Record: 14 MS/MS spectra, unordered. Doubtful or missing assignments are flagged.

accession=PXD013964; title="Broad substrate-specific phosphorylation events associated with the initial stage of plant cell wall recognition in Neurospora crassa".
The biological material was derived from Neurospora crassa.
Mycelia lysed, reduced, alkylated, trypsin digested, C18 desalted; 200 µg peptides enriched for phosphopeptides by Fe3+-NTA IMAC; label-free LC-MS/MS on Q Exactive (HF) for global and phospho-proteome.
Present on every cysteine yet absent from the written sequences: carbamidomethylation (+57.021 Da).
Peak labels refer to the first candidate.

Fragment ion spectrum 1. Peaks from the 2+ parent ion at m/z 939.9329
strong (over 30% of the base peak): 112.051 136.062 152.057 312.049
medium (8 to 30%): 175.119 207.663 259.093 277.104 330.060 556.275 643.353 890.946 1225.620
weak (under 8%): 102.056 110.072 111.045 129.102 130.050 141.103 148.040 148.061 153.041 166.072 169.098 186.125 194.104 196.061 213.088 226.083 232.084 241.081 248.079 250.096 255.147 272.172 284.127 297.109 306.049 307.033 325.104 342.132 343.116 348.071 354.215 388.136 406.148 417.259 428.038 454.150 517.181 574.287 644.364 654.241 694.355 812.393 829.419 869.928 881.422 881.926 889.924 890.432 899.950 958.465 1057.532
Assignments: 1225.620 y(11) | 556.275 b(6)-H3PO4 | 890.946 prec-H3PO4++ | 175.119 y(1) | 643.353 y(5) | 829.419 y(7) | 958.465 y(8) | 186.125 b(2) | 169.098 b(2)-NH3 | 354.215 b(4)-H2O | 255.147 b(3)-H2O | 102.056 immonium E | 417.259 y(3) | 1057.532 y(9) | 644.364 y(5) iso1 | 812.393 y(7)-NH3
Putative IDs:
- KGSVS[+79.9663]DPAVEGEPENKR - low, 60%
- KGS[+79.9663]VSDPAVEGEPENKR - low, 40%

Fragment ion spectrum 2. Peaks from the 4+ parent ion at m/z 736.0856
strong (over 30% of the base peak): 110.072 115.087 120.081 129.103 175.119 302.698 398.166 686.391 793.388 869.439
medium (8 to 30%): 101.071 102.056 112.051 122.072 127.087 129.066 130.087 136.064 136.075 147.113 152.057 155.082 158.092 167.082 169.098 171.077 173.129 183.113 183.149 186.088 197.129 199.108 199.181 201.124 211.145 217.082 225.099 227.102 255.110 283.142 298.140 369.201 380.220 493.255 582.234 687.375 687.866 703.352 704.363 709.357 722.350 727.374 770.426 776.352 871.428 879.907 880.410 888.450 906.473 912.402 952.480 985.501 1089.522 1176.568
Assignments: -
Putative IDs: unknown

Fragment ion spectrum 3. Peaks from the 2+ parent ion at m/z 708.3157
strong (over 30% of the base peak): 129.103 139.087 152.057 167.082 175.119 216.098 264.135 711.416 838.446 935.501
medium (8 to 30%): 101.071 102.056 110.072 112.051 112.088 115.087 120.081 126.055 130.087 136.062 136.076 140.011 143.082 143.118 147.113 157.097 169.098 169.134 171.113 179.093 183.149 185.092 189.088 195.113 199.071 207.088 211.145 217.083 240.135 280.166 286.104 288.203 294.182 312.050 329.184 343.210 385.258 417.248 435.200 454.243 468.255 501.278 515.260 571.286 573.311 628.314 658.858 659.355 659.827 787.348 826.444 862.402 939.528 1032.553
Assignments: 838.446 y(7) | 935.501 y(8) | 129.103 y(1)-H2O | 120.081 immonium F | 199.071 b(2)-H2O | 468.255 y(8)++ | 147.113 y(1) | 217.083 b(2) | 136.076 immonium Y | 102.056 immonium E | 189.088 a(2) | 286.104 b(3)-H3PO4 | 628.314 y(5) | 294.182 y(2) | 1032.553 y(9) | 130.087 y(1)-NH3 | 571.286 y(4)
Putative IDs:
- SES[+79.9663]PPPLGYNFK - fairly high, 95%
- S[+79.9663]ESPPPLGYNFK - very low, 5%
Backbone bonds with an ion: 8 of 11

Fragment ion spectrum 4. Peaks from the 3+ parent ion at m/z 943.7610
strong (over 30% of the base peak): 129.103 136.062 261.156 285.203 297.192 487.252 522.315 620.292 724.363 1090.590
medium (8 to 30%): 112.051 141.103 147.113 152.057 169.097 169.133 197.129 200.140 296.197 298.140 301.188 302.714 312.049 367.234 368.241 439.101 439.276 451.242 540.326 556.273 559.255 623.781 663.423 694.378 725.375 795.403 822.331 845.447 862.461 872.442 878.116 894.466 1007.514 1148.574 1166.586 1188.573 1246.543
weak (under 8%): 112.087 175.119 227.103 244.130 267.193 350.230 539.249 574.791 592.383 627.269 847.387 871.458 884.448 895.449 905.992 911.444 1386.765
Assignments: 129.103 y(1)-H2O | 297.192 int(PAK) | 724.363 y(7)-H3PO4 | 1090.590 y(11)-H3PO4 | 285.203 b(2) | 620.292 b(5)-H3PO4 | 487.252 y(4) | 261.156 y(2) | 368.241 b(3)-H3PO4 | 795.403 y(8)-H3PO4 | 1246.543 b(11)-H3PO4 | 894.466 y(9)-H3PO4 | 556.273 y(5)-H3PO4 | 1188.573 y(11) | 822.331 y(7) | 725.375 y(7)-H3PO4 iso1 | 439.276 b(4)-H3PO4 | 367.234 int(PVVA) | 296.197 int(PVV) | 298.140 int(PAE) | 623.781 b(11)-H3PO4++ | 559.255 b(10)-H3PO4++ | 147.113 y(1) | 267.193 b(2)-H2O | 627.269 int(PAEEAE) | 112.087 immonium R-NH3 | 1386.765 y(14)-H3PO4 | 244.130 y(4)++ | 592.383 int(PAKPVV)
Putative IDs:
- RKT[+79.9663]AT[+79.9663]PAEEAEPAKPVVAPAS[+79.9663]PENK at M+1 - high, 99%
Backbone bonds with an ion: 6 of 24

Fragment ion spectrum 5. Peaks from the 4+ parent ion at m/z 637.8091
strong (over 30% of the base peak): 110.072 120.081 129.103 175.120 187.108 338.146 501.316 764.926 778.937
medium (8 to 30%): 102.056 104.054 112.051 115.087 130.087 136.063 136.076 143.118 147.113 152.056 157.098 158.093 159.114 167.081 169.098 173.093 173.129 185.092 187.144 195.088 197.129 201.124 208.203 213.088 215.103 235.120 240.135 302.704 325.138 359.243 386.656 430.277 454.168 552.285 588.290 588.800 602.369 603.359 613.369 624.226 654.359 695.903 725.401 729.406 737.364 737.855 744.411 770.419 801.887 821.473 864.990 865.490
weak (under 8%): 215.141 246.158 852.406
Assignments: -
Putative IDs: no confident match

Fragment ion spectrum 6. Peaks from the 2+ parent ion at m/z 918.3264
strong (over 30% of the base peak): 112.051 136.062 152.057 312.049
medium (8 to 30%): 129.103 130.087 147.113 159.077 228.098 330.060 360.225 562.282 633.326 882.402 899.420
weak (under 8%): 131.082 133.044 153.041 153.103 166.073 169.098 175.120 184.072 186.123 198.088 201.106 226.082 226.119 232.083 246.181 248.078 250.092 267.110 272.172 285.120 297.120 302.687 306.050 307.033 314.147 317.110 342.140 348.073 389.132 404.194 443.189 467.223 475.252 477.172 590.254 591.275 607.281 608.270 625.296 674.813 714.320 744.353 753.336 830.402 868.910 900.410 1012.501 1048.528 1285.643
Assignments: 562.282 y(5) | 147.113 y(1) | 129.103 y(1)-H2O | 360.225 y(3) | 228.098 b(3)-H3PO4 | 633.326 y(6) | 159.077 b(2) | 130.087 y(1)-NH3 | 342.140 b(4)-H3PO4 | 475.252 y(4) | 246.181 y(2) | 830.402 y(8)-H3PO4 | 131.082 a(2) | 443.189 b(5)-H3PO4 | 744.353 y(7)-NH3
Putative IDs:
- SAS[+79.9663]NTS[+79.9663]LSS[+79.9663]QASDNVK - low, 40%
- SASNT[+79.9663]S[+79.9663]LSS[+79.9663]QASDNVK - very low, 15%
- SAS[+79.9663]NTSLS[+79.9663]S[+79.9663]QASDNVK - very low, 10%
- SAS[+79.9663]NTS[+79.9663]LS[+79.9663]SQASDNVK - very low, 5%

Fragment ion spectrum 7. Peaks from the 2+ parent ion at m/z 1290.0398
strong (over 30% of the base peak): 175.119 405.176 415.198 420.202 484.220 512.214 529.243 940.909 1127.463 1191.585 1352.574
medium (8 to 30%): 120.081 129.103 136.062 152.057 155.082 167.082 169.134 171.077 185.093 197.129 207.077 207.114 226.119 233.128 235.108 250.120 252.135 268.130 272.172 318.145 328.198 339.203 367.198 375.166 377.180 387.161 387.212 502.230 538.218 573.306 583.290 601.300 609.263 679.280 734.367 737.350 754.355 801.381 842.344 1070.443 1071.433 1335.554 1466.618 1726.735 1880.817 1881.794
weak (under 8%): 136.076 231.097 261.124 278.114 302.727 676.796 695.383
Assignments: 1352.574 y(12) | 940.909 y(17)++ | 529.243 int(PGPYN) | 1127.463 y(10) | 175.119 y(1) | 420.202 y(3) | 415.198 int(PGPY) | 405.176 b(4)-H3PO4 | 169.134 int(PV-CO) | 679.280 y(6) | 1070.443 y(9) | 1880.817 y(17) | 502.230 b(5)-H3PO4 | 318.145 b(3)-H2O | 601.300 b(6)-H3PO4 | 1881.794 y(17) iso1 | 375.166 int(PYN) | 235.108 b(2) | 197.129 int(PV) | 1466.618 y(13) | 155.082 int(PG) | 842.344 y(7) | 233.128 int(PY-CO) | 226.119 int(PQ) | 207.114 a(2) | 250.120 int(YN-CO) | 120.081 immonium F | 252.135 int(PGP) | 1071.433 y(9) iso1 | 1335.554 y(12)-NH3 | 1726.735 y(15) | 261.124 int(PY) | 136.076 immonium Y | 676.796 y(12)++ | 278.114 int(YN)
Putative IDs:
- SFTS[+79.9663]PVPGPYNPQGPMYGSDMNR - medium, 65%
- SFT[+79.9663]SPVPGPYNPQGPMYGSDMNR - very low, 25%

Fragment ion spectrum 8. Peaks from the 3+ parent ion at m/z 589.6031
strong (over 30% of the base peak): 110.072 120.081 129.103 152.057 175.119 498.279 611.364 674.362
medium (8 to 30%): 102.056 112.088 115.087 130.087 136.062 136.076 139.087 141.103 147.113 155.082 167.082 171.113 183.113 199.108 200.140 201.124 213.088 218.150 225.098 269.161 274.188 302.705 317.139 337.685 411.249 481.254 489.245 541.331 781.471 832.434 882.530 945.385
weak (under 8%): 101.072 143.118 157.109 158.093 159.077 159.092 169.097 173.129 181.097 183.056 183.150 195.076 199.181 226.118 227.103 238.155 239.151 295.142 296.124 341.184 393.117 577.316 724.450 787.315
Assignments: 175.119 y(1) | 498.279 y(4) | 611.364 y(5) | 110.072 immonium H | 781.471 y(7) | 102.056 immonium E | 882.530 y(8) | 112.088 immonium R-NH3 | 945.385 b(9)-H3PO4 | 317.139 b(2) | 274.188 y(2) | 411.249 y(3) | 481.254 y(4)-NH3 | 787.315 b(7)-H3PO4 | 159.077 b(2)++ | 158.093 y(1)-NH3 | 724.450 y(6) | 157.109 y(1)-H2O | 101.072 immonium Q
Putative IDs:
- RCSGQS[+79.9663]ETGLISHVR - low, 50%
- RCS[+79.9663]GQSETGLISHVR - low, 45%

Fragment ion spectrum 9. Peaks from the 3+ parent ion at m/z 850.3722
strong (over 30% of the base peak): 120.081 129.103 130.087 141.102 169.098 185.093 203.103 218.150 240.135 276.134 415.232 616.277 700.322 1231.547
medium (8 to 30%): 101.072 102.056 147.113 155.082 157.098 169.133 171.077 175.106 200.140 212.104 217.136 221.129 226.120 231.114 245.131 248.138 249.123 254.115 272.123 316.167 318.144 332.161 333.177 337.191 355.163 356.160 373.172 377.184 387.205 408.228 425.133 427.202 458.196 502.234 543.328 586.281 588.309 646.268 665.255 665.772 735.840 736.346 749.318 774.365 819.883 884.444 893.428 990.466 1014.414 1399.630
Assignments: -
Putative IDs: not identified

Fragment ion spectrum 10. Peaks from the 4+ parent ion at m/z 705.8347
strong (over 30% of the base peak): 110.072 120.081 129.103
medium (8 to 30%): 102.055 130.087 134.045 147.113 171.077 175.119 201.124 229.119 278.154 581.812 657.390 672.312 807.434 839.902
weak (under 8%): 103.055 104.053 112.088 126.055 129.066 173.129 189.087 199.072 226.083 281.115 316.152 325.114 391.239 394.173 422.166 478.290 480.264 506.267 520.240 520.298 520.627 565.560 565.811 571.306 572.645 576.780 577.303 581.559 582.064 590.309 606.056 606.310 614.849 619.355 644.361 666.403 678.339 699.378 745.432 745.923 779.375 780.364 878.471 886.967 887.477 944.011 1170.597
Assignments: -
Putative IDs: not identified

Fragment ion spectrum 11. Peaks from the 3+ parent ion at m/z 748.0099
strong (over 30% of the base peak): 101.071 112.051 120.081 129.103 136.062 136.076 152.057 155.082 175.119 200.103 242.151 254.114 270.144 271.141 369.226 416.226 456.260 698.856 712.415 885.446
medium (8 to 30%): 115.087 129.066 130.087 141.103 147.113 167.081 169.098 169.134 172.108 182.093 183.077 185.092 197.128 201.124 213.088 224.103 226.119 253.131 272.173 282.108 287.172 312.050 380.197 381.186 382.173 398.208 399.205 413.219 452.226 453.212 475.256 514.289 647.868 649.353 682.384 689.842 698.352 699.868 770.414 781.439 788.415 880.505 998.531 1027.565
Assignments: 416.226 y(4) | 200.103 b(2) | 271.141 b(3) | 175.119 y(1) | 101.071 a(1) | 120.081 immonium F | 155.082 int(PG) | 712.415 y(7) | 254.114 b(3)-NH3 | 880.505 y(9)-H3PO4 | 382.173 b(4)-NH3 | 172.108 a(2) | 1027.565 y(10)-H3PO4 | 167.081 int(PS-H2O) | 381.186 b(4)-H2O | 169.098 int(AP) | 647.868 y(13)-H3PO4++ | 781.439 y(8)-H3PO4 | 183.077 b(2)-NH3 | 185.092 int(PS) | 453.212 b(5)-NH3 | 452.226 b(5)-H2O | 514.289 y(10)-H3PO4++ | 213.088 int(PD) | 182.093 b(2)-H2O | 141.103 int(AP-CO) | 253.131 b(3)-H2O
Putative IDs:
- QAAQAPDS[+79.9663]PGLFVS[+79.9663]PAKPSGR at M+1 - high, 99%
Backbone bonds with an ion: 5 of 20

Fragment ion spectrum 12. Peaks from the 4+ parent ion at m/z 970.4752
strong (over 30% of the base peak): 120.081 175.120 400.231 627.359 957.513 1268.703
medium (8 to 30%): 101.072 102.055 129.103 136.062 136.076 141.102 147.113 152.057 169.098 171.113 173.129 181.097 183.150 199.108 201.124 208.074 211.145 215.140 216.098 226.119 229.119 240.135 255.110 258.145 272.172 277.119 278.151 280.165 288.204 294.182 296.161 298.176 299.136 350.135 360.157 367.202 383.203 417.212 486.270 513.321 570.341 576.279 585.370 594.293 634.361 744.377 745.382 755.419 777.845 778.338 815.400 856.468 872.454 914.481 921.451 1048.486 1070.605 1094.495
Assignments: -
Putative IDs: unidentified

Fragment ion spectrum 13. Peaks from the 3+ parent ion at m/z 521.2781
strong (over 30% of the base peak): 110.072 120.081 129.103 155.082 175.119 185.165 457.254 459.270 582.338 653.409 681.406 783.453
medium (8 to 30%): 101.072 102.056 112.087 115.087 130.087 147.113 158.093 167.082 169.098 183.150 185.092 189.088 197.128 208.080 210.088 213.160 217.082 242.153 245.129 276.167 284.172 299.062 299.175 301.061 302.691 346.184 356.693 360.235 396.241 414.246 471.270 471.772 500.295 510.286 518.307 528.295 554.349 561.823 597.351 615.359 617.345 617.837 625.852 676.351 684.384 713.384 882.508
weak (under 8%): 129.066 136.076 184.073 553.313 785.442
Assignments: 582.338 b(6) | 120.081 b(2)-NH3++ | 175.119 y(1) | 681.406 b(7) | 653.409 a(7) | 783.453 y(8)-H3PO4 | 597.351 y(6)-H2O | 684.384 y(7)-H3PO4 | 414.246 b(4) | 554.349 a(6) | 299.175 y(6)-H2O++ | 615.359 y(6) | 112.087 immonium R-NH3 | 518.307 y(5) | 158.093 y(1)-NH3 | 360.235 y(3) | 500.295 y(5)-H2O | 396.241 b(4)-H2O
Putative IDs:
- RVASPAVVS[+79.9663]PGTGKR - high, 98%
Backbone bonds with an ion: 7 of 14

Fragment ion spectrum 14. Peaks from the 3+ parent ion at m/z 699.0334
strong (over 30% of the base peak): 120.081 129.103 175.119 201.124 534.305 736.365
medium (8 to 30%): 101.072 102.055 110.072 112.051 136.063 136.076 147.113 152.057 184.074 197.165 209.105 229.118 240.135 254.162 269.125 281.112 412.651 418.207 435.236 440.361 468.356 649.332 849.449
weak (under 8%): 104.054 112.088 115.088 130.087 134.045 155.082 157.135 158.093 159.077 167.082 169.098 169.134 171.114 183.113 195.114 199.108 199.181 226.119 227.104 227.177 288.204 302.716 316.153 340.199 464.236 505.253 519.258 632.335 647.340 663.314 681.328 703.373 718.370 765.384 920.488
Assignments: -
Putative IDs: unassigned